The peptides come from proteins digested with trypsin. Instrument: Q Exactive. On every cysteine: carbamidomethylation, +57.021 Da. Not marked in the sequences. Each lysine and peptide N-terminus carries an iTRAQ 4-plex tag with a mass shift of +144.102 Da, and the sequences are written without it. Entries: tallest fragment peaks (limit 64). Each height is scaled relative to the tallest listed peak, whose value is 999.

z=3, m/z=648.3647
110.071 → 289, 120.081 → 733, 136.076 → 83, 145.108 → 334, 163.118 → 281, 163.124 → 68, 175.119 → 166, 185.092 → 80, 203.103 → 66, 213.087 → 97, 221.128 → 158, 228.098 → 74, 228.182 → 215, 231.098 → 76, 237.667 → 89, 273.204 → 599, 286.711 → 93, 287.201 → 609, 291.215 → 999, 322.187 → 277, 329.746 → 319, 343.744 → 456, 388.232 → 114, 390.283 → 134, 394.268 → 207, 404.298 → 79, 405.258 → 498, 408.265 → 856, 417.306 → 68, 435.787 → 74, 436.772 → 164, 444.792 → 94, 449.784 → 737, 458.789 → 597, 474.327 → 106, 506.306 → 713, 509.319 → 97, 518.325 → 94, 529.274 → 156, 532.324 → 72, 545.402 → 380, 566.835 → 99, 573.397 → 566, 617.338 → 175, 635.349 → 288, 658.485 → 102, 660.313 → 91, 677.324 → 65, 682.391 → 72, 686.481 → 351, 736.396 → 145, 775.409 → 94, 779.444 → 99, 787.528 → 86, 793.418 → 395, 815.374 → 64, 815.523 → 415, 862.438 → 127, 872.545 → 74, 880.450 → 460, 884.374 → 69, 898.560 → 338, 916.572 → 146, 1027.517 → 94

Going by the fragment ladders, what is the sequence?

From precursor m/z 648.3647 and charge 3+, the neutral mass comes to 1942.072 Da.

y ladder, read from the C-terminal end, beginning with water plus a proton (19.018):
y1 291.215: +272.197 = K(+144.10)
y2 405.258: +114.043 = N
y3 506.306: +101.048 = T
y4 635.349: +129.043 = E
y5 736.396: +101.047 = T
y6 793.418: +57.022 = G
y7 880.450: +87.032 = S
y8 1027.517: +147.067 = F
Subtract the last y ion from the whole peptide (MH+): 915.56 = a gap (residues unknown)

b ladder (N-terminus first), start = proton (1.007):
b1 417.306: +416.299 = K(+144.10) with the terminal +144.10
b2 474.327: +57.021 = G
b3 573.397: +99.070 = V
b4 686.481: +113.084 = L/I
b5 815.523: +129.042 = E
b6 916.572: +101.049 = T

Sequence matched: KGVLETFSGTETNK (theoretical mass 1942.074 Da). These steps cannot tell L from I.

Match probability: 99%
Ions assigned: y1 at 291.22; b5(2+) at 408.27; b6-H2O(2+) at 449.78; Imm-F at 120.08; y3 at 506.31; b3(2+) at 287.20; y1-H2O at 273.20; b6(2+) at 458.79; b3 at 573.40; y2 at 405.26; y7 at 880.45; b4(2+) at 343.74; b5 at 815.52; y6 at 793.42; a3 at 545.40; b4 at 686.48; b6-H2O at 898.56; intact tag at 145.11; y4 at 635.35; y4-H2O at 617.34; b6 at 916.57; y5 at 736.40; y7-H2O at 862.44; y2-NH3 at 388.23; b2 at 474.33; a4 at 658.49; b8-H2O(2+) at 566.84; internal ET-H2O at 213.09; y8 at 1027.52; y6-H2O at 775.41; b2(2+) at 237.67; a5 at 787.53; internal ET at 231.10; b7(2+) at 532.32; b1 at 417.31; internal ET-CO at 203.10